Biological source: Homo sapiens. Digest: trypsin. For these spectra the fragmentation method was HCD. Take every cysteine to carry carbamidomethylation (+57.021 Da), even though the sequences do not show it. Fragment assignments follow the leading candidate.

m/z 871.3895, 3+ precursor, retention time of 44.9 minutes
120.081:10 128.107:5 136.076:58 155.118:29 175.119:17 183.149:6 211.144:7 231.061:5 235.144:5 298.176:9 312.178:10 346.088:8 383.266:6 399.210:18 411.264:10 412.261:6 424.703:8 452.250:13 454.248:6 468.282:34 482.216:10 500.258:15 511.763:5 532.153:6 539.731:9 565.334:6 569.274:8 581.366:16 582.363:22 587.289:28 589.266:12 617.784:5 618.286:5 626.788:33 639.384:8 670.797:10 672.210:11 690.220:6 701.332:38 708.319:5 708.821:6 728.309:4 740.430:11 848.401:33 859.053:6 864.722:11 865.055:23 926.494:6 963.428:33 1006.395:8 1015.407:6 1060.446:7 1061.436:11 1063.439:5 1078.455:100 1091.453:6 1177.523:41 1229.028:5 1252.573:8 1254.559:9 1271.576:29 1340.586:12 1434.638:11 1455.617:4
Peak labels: 175.119 is y_1 +R | 312.178 is y_2 +H | 399.210 is y_3 +S | 500.258 is y_4 +T | 587.289 is y_5 +S | 701.332 is y_6 +N | 848.401 is y_7 +F | 424.703 is y_7^2 | 963.428 is y_8 +D | 482.216 is y_8^2 | 1078.455 is y_9 +D | 539.731 is y_9^2 | 1177.523 is y_10 +V | 589.266 is y_10^2 | 1340.586 is y_11 +Y | 670.797 is y_11^2 | 1455.617 is y_12 +D | 728.309 is y_12^2 | 1015.407 is y_18^2 | 1229.028 is y_23^2 | 569.274 is y_5-18 | 1060.446 is y_9-18 | 1061.436 is y_9-17 | 1006.395 is y_18-18^2 | 1063.439 is y_19-17^2 | 1091.453 is y_20-18^2 | 452.250 is b_5-18 | 565.334 is b_6-18 | 1254.559 is b_13-18 | 128.107 is a_1 | 231.061 is int DD | 346.088 is int DDD | 120.081 is imm(F) | 136.076 is imm(Y)
Proposed peptide: (ac)-IGSLGLGTGEDDDYVDDFNSTSHR
Reliability: 0.90
Formula: C109H162N30O45; Calculated monoisotopic mass: 2611.1310 Da; Error: +6.0 ppm; Protein: Centrosomal protein 43 (CEP43, O95684); Precursor neutral mass: 2611.147 Da